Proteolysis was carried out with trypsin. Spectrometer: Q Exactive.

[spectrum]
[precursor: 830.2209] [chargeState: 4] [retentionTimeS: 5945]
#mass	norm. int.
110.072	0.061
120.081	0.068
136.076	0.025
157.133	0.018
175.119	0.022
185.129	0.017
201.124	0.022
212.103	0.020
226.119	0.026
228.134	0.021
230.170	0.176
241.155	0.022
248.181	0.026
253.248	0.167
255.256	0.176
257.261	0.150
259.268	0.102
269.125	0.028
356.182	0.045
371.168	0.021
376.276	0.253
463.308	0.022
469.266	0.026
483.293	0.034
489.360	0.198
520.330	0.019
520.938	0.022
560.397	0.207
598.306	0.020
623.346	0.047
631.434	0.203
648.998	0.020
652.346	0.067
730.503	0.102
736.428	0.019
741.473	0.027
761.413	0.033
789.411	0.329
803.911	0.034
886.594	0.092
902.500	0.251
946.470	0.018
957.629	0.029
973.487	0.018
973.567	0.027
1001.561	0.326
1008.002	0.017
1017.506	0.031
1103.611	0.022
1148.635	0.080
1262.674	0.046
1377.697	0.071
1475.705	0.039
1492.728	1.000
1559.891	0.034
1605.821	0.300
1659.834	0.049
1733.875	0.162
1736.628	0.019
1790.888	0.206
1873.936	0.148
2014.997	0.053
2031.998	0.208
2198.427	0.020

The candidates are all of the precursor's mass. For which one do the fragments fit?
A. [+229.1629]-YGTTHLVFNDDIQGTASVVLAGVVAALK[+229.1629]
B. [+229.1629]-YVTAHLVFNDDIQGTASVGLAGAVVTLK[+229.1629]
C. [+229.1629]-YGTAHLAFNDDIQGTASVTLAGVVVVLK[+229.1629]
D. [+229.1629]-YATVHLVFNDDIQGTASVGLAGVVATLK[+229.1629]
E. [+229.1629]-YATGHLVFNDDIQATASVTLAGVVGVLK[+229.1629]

[+229.1629]-YGTTHLVFNDDIQGTASVVLAGVVAALK[+229.1629], option A. How many b and y ions does each candidate match? 19 for A, 2 for B, 2 for C, 2 for D and 3 for E.

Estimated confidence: 99%
Peak labels: 376.28: y1, 489.36: y2, 560.40: y3, 631.43: y4, 730.50: y5, 886.59: y7, 957.63: y8, 652.35: b4, 789.41: b5, 902.50: b6, 1001.56: b7, 1148.64: b8, 1262.67: b9, 1377.70: b10, 1492.73: b11, 1605.82: b12, 1733.88: b13, 1790.89: b14, 946.47: b15 2+, 1475.71: b11-NH3, 1873.94: b15-H2O, 973.49: b16-NH3 2+, 2032.00: b17-H2O, 761.41: a5, 973.57: a7, 157.13: int. LA-CO, 185.13: int. LA, 228.13: int. AGV, 110.07: imm. H, 120.08: imm. F, 136.08: imm. Y, 230.17: cleaved tag